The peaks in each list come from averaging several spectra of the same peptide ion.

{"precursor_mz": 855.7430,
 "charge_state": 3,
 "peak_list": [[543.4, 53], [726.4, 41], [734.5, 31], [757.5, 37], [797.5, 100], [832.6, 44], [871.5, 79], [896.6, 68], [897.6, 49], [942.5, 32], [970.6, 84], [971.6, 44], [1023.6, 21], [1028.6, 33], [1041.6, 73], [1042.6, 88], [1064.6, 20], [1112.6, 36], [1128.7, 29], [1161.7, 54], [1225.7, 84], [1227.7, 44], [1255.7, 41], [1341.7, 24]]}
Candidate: EYHLVDGGVAANNPTMVAM(+15.99)SMLTK
How sure: 55%
Other contenders: EYHLVDGGVAANNPTMVAMSM(+15.99)LTK 35%
These differ only in where the modification sits.
Ions assigned (best match): y6 (726.4) | y7 +A (797.5) | y8 +V (896.6) | y10 +TM (1128.7) | y11 +P (1225.7) | b4 (543.4) | b6 +VD (757.5) | b8 +GG (871.5) | b9 +V (970.6) | b10 +A (1041.6) | b11 +A (1112.6) | b10-H2O (1023.6) | b20-H2O 2+ (1028.6) | y8 iso1 (897.6) | b9 iso1 (971.6)

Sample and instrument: The origin of the sample is Zea mays. Fragmentation method: HCD. Fragment m/z values are accurate only to about 0.5.